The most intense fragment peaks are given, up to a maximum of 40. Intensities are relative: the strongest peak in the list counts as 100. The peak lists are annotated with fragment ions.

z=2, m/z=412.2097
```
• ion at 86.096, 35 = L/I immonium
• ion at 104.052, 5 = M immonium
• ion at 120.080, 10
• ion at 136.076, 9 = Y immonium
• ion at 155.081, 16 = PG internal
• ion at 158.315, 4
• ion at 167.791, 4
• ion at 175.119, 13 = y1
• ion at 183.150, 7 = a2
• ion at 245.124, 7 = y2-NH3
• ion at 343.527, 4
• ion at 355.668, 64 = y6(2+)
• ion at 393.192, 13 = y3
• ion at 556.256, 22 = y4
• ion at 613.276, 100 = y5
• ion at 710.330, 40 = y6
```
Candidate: LPGYMSR
How sure: 0.99
Molecular formula: C36H58N10O10S; Theoretical neutral mass: 822.4058 Da; Precursor error: -1.2 ppm; Share of listed intensity explained: 94%; Cleavages seen: 5 of 6; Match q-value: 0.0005; Measured neutral mass: 822.405 Da; Order taken from the database: M5-S6

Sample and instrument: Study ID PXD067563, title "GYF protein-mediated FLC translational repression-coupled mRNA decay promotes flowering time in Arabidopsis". The biological source of the sample is Arabidopsis thaliana. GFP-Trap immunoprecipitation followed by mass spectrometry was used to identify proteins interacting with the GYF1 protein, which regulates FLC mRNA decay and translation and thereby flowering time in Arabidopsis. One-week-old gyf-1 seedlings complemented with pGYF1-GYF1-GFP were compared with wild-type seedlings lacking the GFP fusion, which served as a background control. Sample conditions: material: seedlings; time: 1 week old; genotype: wild type; treatment: GFP-Trap pull-down; extract: GFP-Trap immunoprecipitate, on-bead digest. The digest was prepared with trypsin. Mass spectrometer Orbitrap Eclipse, fragmentation HCD.